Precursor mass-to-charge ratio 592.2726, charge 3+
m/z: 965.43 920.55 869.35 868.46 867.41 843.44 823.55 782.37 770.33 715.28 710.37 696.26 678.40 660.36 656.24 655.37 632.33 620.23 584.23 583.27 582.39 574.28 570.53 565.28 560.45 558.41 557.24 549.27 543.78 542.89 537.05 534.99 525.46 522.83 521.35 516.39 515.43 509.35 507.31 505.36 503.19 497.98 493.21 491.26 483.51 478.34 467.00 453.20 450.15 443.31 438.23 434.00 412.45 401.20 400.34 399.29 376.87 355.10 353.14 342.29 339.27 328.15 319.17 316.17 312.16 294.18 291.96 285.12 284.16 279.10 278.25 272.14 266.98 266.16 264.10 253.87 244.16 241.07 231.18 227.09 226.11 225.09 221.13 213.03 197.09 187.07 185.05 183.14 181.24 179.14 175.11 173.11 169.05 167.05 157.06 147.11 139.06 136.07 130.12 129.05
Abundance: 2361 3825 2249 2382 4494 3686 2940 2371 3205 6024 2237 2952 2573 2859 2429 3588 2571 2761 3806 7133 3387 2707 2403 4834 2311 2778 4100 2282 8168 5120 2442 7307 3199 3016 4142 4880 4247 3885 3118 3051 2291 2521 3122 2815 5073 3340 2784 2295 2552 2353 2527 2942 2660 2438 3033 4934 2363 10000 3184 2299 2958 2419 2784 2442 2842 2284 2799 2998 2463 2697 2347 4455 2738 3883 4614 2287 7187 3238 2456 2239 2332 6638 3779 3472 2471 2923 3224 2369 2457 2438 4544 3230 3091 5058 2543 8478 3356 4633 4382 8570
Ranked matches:
1) SHSSPSLNPDAS(ph)PVTAK (confidence 99%)
Elemental formula: C71H116N21O30P | Precursor error: +1.4 ppm | Bond coverage: 8 of 16 | Source protein: PH and SEC7 domain-containing protein 3 (Psd3, Q2PFD7) | Neutral mass: 1773.796 Da | Order not fixed by the main ion series: S1-H2, S4-S6, P9-S12, P13-V14, T15-A16
Ions assigned: 147.11 -> y1+, 583.27 -> b6+, 225.09 -> b2+, 483.51 -> y9++, 565.28 -> b6-H2O+, 515.43 -> y5+, 655.37 -> y7-H3PO4+, 696.26 -> b7+, 312.16 -> b3+, 491.26 -> y10-H3PO4++, 319.17 -> y3+, 197.09 -> a2+, 284.16 -> a3+, 965.43 -> y9+, 294.18 -> b3-H2O+

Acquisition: Organism(s): Mus musculus. These spectra were measured on Orbitrap Fusion Lumos. Fragment m/z values are accurate only to about 0.5.